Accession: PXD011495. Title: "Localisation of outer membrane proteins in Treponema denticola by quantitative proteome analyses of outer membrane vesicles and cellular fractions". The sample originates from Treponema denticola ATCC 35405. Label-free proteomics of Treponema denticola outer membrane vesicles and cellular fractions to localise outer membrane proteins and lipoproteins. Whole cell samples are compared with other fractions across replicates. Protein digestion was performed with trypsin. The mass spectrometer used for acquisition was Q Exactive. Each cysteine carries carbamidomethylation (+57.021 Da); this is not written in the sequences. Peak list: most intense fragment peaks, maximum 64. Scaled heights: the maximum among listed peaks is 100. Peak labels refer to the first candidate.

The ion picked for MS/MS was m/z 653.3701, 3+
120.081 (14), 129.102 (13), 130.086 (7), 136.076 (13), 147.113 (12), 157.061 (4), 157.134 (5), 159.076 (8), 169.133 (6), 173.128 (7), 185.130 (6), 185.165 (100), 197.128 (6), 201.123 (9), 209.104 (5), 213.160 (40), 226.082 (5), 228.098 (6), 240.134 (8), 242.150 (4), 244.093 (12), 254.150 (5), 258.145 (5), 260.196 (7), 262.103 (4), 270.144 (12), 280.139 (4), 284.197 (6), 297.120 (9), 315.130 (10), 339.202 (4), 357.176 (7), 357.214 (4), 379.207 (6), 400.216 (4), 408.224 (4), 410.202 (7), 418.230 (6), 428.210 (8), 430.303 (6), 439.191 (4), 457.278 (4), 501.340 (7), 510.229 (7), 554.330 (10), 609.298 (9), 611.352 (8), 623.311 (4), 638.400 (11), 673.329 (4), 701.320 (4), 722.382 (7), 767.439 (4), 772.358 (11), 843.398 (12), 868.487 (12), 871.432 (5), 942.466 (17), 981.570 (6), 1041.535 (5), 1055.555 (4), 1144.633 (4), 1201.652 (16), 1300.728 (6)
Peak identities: {"147.113": "y1 +K", "260.196": "y2 +L", "430.303": "y4 +AV", "501.340": "y5 +A", "638.400": "y6 +H", "767.439": "y7 +E", "868.487": "y8 +T", "981.570": "y9 +I", "1144.633": "y10 +Y", "1201.652": "y11 +G", "1300.728": "y12 +V", "213.160": "b2 +VI", "284.197": "b3 +A", "129.102": "y1-H2O", "130.086": "y1-NH3", "185.165": "a2", "157.134": "IA-CO internal", "159.076": "AS internal", "173.128": "SL-CO internal", "185.130": "IA internal", "201.123": "SL internal", "209.104": "HA internal", "242.150": "AAV internal", "244.093": "SSS-H2O internal", "262.103": "SSS internal", "280.139": "HAA internal", "357.214": "SLVG internal", "379.207": "HAAV internal", "439.191": "TEHA internal", "136.076": "imm Y"}
Suggested sequence: VIASSSLVGYITEHAAVLK [high]
PTMs: none | Theoretical neutral mass: 1957.0884 Da | Intensity explained: 59% | Backbone bonds with an ion: 13 of 18 | Organism: Treponema denticola